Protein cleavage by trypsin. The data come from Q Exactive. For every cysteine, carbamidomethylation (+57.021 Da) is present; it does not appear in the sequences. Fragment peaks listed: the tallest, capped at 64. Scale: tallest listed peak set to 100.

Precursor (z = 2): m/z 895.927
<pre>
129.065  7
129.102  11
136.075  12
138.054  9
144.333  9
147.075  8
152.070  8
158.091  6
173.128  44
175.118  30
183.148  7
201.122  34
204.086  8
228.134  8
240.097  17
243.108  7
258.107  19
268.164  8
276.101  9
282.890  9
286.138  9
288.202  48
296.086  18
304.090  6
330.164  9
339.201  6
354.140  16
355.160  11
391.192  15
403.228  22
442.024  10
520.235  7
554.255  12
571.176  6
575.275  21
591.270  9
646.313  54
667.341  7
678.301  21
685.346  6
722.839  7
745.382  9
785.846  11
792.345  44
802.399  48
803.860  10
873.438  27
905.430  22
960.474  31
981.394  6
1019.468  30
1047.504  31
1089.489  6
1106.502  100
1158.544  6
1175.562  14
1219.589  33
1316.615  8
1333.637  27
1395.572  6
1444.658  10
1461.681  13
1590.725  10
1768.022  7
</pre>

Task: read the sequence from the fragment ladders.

Neutral precursor mass: 1789.839 Da, from m/z 895.927 at charge 2+.

The y ladder begins at 19.018 (water plus a proton) and is read from the C-terminus:
y1 175.118: +156.100 = R
y3 391.192: +216.074 = a gap that fits D + T, or E + S (order open)
y4 520.235: +129.043 = E
y5 591.270: +71.035 = A
y6 678.301: +87.031 = S
y7 792.345: +114.044 = N
y8 905.430: +113.085 = L/I
y9 1019.468: +114.038 = N
y10 1106.502: +87.034 = S
y11 1219.589: +113.087 = L/I
y12 1333.637: +114.048 = N
y13 1461.681: +128.044 = Q
y14 1590.725: +129.044 = E
Subtract the last y ion from the whole peptide (MH+): 200.12 = a gap that fits L/I + S, or T + V (order open)

Series: b; read from: N-terminus; start: a proton (1.007):
b2 201.122: +200.115 = a gap that fits L/I + S, or T + V (order open)
b3 330.164: +129.042 = E
b? 685.346: +355.182 = a stretch of undetermined residues

Sequence with mass gaps: {200.115}EQNLSNLNSAE{216.074}R. Any L could be I.

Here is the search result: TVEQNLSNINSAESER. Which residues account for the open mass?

200.115: TV, 200.116 by calculation
216.074: SE, 216.075 by calculation
Calculated mass 1789.844 Da; observed 1789.839 Da.

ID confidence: 99%
Assigned peaks: 158.091 = y1-NH3+, 173.128 = a2+, 175.118 = y1+, 201.122 = b2+, 228.134 = internal-NL, 240.097 = internal-EQ-H2O, 243.108 = internal-QN, 258.107 = internal-EQ, 330.164 = b3+, 391.192 = y3+, 520.235 = y4+, 554.255 = b5-H2O+, 591.270 = y5+, 667.341 = b6-H2O+, 678.301 = y6+, 685.346 = b6+, 722.839 = y13-NH3++, 792.345 = y7+, 905.430 = y8+, 1019.468 = y9+, 1089.489 = y10-NH3+, 1106.502 = y10+, 1219.589 = y11+, 1316.615 = y12-NH3+, 1333.637 = y12+, 1444.658 = y13-NH3+, 1461.681 = y13+, 1590.725 = y14+